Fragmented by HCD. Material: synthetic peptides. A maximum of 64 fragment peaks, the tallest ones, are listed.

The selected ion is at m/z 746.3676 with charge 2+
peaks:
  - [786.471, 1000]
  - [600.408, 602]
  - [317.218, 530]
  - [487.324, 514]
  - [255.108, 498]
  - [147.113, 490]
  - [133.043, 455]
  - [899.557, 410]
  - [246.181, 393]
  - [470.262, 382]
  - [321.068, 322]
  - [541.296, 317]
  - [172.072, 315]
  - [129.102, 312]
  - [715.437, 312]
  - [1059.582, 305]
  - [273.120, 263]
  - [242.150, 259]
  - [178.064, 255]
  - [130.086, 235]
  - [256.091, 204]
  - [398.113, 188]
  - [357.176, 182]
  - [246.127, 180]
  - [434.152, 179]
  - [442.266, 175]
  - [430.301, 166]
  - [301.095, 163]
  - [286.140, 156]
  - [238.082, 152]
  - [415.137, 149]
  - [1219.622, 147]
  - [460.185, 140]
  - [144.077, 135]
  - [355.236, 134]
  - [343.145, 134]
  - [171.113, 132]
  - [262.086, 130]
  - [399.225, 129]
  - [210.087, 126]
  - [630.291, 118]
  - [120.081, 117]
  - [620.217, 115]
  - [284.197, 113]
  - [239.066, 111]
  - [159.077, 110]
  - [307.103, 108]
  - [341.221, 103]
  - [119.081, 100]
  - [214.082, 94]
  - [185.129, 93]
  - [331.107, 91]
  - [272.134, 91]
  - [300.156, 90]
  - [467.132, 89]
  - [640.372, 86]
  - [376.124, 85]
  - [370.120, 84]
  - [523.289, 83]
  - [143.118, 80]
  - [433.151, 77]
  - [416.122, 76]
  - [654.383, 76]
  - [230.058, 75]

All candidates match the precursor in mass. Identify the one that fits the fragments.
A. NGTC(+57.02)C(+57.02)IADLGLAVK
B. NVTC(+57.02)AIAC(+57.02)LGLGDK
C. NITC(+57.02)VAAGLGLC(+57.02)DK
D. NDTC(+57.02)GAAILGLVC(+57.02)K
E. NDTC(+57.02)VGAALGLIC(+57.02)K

(A)
How many b and y ions match? 14 for A, 1 for B, 1 for C, 1 for D and 1 for E.

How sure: 0.99
Fragment assignments:
- 129.10: y1-H2O
- 130.09: y1-NH3
- 133.04: immonium C(cam)
- 143.12: internal LG-CO
- 144.08: a2
- 147.11: y1
- 159.08: internal GT
- 171.11: internal LG
- 172.07: b2
- 185.13: internal IA
- 242.15: internal GLA
- 246.18: y2
- 255.11: b3-H2O
- 256.09: b3-NH3
- 262.09: internal TC(+57.02)
- 273.12: b3
- 284.20: internal LGL
- 286.14: internal DLG
- 300.16: internal IAD
- 317.22: y3
- 321.07: internal C(+57.02)C(+57.02)
- 341.22: internal GLAV
- 355.24: internal LGLA
- 357.18: internal ADLG
- 399.23: internal DLGL
- 415.14: b4-H2O
- 416.12: b4-NH3
- 430.30: y4
- 433.15: b4
- 434.15: internal C(+57.02)C(+57.02)I
- 460.19: internal C(+57.02)IAD
- 487.32: y5
- 600.41: y6
- 715.44: y7
- 786.47: y8
- 899.56: y9
- 1059.58: y10
- 1219.62: y11